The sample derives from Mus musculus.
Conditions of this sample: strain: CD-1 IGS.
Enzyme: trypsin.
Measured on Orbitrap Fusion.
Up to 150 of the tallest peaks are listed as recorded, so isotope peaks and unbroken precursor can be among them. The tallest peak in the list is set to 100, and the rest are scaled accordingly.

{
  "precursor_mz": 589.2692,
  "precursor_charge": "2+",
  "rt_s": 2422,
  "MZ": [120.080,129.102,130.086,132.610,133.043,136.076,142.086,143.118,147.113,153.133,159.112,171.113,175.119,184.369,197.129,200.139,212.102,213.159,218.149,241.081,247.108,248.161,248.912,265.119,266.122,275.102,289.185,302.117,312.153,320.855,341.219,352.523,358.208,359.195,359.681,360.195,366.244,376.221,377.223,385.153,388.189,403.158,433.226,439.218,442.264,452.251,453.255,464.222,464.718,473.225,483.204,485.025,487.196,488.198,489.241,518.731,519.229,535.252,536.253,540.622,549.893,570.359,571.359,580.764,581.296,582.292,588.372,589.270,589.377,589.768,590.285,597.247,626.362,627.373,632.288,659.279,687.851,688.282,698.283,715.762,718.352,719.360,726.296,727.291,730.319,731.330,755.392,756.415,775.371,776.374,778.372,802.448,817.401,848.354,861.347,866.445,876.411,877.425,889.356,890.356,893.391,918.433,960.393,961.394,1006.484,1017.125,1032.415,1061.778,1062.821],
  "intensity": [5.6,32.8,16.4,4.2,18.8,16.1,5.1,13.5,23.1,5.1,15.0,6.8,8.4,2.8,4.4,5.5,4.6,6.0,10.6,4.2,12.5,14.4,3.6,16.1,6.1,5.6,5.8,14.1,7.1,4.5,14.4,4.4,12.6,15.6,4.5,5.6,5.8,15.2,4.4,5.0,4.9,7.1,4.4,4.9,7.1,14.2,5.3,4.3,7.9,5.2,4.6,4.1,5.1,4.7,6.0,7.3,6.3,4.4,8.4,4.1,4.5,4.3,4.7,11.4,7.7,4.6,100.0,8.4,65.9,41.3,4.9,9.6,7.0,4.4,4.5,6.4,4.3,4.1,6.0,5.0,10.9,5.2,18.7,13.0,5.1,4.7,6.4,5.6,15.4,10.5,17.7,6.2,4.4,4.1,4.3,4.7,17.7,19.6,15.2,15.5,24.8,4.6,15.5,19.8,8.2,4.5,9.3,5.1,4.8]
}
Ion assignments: 129.10 -> y1-H2O+ | 130.09 -> y1-NH3+ | 133.04 -> imm C(cam) | 136.08 -> imm Y | 142.09 -> b1+ | 147.11 -> y1+ | 200.14 -> y2-H2O+ | 218.15 -> y2+ | 289.19 -> y3+ | 302.12 -> b2+ | 359.68 -> y6++ | 385.15 -> b3-H2O+ | 388.19 -> y7++ | 403.16 -> b3+ | 452.25 -> y4+ | 453.26 -> y4+ isotope | 487.20 -> internal-GHEY | 518.73 -> y9++ | 519.23 -> y9++ isotope | 580.76 -> prec-NH3++ | 581.30 -> y5+ | 589.27 -> prec++ | 597.25 -> b5+ | 718.35 -> y6+ | 719.36 -> y6+ isotope | 726.30 -> b6+ | 775.37 -> y7+ | 776.37 -> y7+ isotope | 876.41 -> y8+ | 889.36 -> b7+ | 890.36 -> b7+ isotope | 960.39 -> b8+
Leading candidate: [Formyl]-LC[Carbamidomethyl]TGHEYAAK [90%]
Chemical formula: C50H76N14O17S | Error: +0.4 ppm | Intensity explained: 33% | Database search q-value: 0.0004 | Protein: Calcium/calmodulin-dependent protein kinase type II subunit beta (Camk2b, P28652) | Residues: 34-43 | Taxon: Mus musculus | Order taken from the database: none